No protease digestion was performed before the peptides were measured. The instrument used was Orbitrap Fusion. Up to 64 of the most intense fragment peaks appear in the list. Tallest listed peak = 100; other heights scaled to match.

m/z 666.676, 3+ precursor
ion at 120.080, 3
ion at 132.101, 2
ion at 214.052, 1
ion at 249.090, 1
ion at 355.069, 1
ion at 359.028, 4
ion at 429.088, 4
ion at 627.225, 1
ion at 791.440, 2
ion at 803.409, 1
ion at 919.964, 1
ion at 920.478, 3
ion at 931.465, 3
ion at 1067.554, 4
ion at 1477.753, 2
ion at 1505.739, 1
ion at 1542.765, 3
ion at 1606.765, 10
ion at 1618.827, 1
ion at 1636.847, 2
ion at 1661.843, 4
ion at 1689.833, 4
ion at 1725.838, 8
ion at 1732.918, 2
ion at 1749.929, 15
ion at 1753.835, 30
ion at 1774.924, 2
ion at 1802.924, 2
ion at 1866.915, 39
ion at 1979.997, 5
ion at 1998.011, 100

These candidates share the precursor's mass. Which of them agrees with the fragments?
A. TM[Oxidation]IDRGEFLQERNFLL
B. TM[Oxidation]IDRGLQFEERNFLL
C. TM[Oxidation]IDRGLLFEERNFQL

It is B, TM[Oxidation]IDRGLQFEERNFLL. Per candidate, the matched b and y ions number 8 for A, 12 for B and 7 for C.

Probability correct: 0.99
Ions assigned: 120.080 [Imm-F], 132.101 [y1], 249.090 [b2], 791.440 [y6], 803.409 [b7], 920.478 [y7], 931.465 [b8], 1067.554 [y8], 1542.765 [b13-CH4SO], 1606.765 [b13], 1618.827 [y13-H2O], 1636.847 [y13], 1689.833 [b14-CH4SO], 1725.838 [a14], 1732.918 [y14-NH3], 1749.929 [y14], 1753.835 [b14], 1802.924 [b15-CH4SO], 1866.915 [b15], 1998.011 [precursor]